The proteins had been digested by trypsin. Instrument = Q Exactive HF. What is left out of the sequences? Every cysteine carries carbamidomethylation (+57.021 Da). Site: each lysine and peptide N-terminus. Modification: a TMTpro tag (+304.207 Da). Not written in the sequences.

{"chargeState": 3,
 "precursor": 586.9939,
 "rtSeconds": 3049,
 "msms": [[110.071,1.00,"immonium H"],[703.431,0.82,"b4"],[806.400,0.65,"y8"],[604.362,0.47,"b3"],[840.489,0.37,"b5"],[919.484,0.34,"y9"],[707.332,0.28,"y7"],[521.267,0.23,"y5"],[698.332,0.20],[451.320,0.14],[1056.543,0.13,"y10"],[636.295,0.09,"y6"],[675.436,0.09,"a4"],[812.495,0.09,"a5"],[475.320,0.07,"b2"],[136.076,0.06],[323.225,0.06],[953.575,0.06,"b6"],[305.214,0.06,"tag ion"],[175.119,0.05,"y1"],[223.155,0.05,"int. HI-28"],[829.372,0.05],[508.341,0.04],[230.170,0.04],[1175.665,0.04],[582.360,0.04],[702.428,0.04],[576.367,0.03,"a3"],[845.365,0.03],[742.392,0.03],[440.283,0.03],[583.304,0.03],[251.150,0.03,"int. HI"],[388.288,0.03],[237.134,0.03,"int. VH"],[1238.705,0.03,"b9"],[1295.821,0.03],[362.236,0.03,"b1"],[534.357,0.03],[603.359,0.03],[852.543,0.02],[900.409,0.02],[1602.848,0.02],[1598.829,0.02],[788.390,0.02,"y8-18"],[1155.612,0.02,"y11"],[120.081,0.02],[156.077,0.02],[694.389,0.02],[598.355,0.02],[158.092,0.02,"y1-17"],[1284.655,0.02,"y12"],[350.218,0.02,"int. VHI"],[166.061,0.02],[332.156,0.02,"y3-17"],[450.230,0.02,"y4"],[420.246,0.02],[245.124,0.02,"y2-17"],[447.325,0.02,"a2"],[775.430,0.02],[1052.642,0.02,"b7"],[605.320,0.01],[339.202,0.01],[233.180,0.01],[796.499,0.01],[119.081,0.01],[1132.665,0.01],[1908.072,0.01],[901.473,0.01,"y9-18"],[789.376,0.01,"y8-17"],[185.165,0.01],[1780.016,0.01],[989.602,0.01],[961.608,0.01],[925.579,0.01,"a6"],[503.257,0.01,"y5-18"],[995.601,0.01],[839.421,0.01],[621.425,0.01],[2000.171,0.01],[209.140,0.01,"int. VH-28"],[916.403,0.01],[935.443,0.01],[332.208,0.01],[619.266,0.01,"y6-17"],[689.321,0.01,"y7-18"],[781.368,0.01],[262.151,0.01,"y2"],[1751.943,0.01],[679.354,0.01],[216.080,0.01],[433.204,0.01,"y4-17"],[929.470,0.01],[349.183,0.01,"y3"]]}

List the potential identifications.
GIEVHIVADATSSR [0.99]

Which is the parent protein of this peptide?
Isochorismatase domain-containing protein 1 (Isoc1, Q6I7R3), residues 226 to 239 (not unique: other genes encoding it, 1).

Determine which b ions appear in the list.
b1, b2, b3, b4, b5, b6, b7 and b9.

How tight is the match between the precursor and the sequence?
Calculated m/z 586.9938 implies an error of +0.1 ppm.